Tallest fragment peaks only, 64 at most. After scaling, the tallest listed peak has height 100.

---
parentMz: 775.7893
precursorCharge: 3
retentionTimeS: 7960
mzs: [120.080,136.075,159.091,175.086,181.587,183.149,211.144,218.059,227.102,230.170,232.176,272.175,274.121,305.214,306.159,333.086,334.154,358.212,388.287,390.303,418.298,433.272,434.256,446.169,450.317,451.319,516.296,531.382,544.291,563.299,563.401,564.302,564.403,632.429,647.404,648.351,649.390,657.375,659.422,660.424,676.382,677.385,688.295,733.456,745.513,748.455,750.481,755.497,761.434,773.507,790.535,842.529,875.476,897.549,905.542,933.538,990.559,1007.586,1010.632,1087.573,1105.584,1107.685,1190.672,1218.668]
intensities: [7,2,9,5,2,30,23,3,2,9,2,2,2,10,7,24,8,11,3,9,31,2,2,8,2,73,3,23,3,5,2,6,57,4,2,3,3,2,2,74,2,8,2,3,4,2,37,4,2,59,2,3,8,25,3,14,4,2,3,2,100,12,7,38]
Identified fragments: imm(F) at 120.080 | imm(W) at 159.091 | int(LP-CO) at 183.149 | int(LP) at 211.144 | int(C[Carbamidomethyl]G) at 218.059 | int(LC[Carbamidomethyl]) at 274.121 | intact tag at 305.214 | int(FW-CO) at 306.159 | int(C[Carbamidomethyl]GD) at 333.086 | int(FW) at 334.154 | int(PIF) at 358.212 | a1 at 390.303 | b1 at 418.298 | int(LC[Carbamidomethyl]GD) at 446.169 | y1 at 451.319 | b2 at 531.382 | int(PIFW) at 544.291 | y2 at 564.403 | a3 at 632.429 | int(PIFWL) at 657.375 | b3 at 660.424 | y3-NH3 at 733.456 | a4 at 745.513 | y3 at 750.481 | b4-H2O at 755.497 | b4 at 773.507 | y4 at 897.549 | a5 at 905.542 | b5 at 933.538 | b6 at 990.559 | y5 at 1010.632 | b7-H2O at 1087.573 | b7 at 1105.584 | y6 at 1107.685 | a8 at 1190.672 | b8 at 1218.668
Call: [TMTpro]-ILELC[Carbamidomethyl]GDLPIFWLK[TMTpro] (high)
Calculated mass: 2324.3463 Da
Intensity explained: 89%
Cleavages seen: 13 of 13
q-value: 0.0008
Protein: Leukocyte cell-derived chemotaxin 1 (Cnmd, Q9Z1F6)
Position in protein: 189-202
Neutral mass: 2324.346 Da
Order not fixed by the main ion series: none

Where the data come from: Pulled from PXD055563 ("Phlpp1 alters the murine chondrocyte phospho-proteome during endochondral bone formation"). The biological material was derived from Mus musculus. Recorded for this sample: material: chondrocytes; extract: total protein (unenriched); fraction: 10. The digest was prepared with trypsin. Acquired on Orbitrap Fusion Lumos.